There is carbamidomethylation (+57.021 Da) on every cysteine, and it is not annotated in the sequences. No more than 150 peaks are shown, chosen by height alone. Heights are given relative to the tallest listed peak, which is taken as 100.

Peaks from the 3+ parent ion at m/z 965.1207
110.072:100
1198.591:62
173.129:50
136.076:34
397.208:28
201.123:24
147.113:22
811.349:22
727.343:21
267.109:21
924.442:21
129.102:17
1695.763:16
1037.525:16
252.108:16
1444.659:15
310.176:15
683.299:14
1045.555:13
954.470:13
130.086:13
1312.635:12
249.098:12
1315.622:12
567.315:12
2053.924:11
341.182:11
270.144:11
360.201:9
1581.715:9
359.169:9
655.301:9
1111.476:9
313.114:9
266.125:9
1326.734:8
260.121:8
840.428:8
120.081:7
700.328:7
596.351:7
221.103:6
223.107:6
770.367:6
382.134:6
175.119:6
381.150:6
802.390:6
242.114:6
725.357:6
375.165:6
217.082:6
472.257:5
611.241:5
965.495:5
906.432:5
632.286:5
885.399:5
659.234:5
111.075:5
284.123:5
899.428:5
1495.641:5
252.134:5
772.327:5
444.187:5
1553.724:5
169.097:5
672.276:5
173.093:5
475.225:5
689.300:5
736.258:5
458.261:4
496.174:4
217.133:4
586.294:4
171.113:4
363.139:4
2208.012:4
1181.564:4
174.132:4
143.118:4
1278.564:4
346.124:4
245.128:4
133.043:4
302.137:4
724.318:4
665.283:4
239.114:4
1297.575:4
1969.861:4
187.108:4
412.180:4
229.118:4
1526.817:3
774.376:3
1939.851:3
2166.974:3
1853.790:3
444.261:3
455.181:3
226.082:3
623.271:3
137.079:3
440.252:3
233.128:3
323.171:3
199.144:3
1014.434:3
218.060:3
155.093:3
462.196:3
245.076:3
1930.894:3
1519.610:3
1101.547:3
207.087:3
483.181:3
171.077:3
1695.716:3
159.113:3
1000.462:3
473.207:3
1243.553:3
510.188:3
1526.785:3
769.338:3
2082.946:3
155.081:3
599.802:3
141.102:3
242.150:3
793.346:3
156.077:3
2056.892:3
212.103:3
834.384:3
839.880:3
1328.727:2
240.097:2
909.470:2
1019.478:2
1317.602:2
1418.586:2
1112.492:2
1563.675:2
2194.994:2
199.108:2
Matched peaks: 147.113: y(1) +K | 310.176: y(2) +Y | 397.208: y(3) +S | 199.108: y(3) 2+ | 567.315: y(5) +GI | 727.343: y(6) +C | 840.428: y(7) +I | 954.470: y(8) +N | 1101.547: y(9) +F | 1198.591: y(10) +P | 599.802: y(10) 2+ | 1312.635: y(11) +N | 725.357: y(12) 2+ +H | 201.123: b(2) +SL | 683.299: b(6) | 924.442: b(8) +QL | 1037.525: b(9) +L | 1315.622: b(11) +YD | 1444.659: b(12) +E | 1581.715: b(13) +H | 1695.763: b(14) +N | 2053.924: b(17) +PFN | 129.102: y(1)-H2O | 130.086: y(1)-NH3 | 1181.564: y(10)-NH3 | 665.283: b(6)-H2O | 793.346: b(7)-H2O | 906.432: b(8)-H2O | 173.129: a(2) | 655.301: a(6) | 1553.724: a(13) | 143.118: int GI-CO | 171.113: int GI | 212.103: int NP | 217.082: int TD | 217.133: int PF-CO | 218.060: int CG | 239.114: int EH-CO | 242.150: int QL | 245.076: int DE | 245.128: int PF | 249.098: int EH-H2O | 252.108: int HN | 266.125: int HQ | 267.109: int EH | 346.124: int TDE | 359.169: int NPF | 363.139: int EHN-H2O | 381.150: int EHN | 382.134: int DEH | 472.257: int PFNI | 483.181: int TDEH | 632.286: int PFNIC | 110.072: imm H | 120.081: imm F | 133.043: imm C(cam) | 136.076: imm Y | 111.075: imm H M+1 | 137.079: imm Y M+1 | 174.132: a(2) M+1
Rank 1: SLTDEHQLLYDEHNPFNICGISYK
P(correct): 99%
Modifications: only the fixed ones
Molecular formula: C128H189N33O42S
Monoisotopic mass: 2892.3389 Da
Mass error: +0.5 ppm
Intensity explained: 65%
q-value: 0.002
Precursor neutral mass: 2892.340 Da
Order not shown by the fragments: S1-L2, T3-H6, Q7-L8, Y10-D11, G20-I21

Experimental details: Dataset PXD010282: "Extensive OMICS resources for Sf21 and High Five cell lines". Organisms in this study: Spodoptera frugiperda and Trichoplusia ni. Conditions of this sample: strain: Sf21; material: cells; extract: tryptic peptides, high pH reversed-phase prefractionated; method: MaxQuant Andromeda peak list, HCD FTMS. Cleaved with trypsin. Peaks come from MaxQuant's processed lists, in which most multiply charged fragments are given as 1+.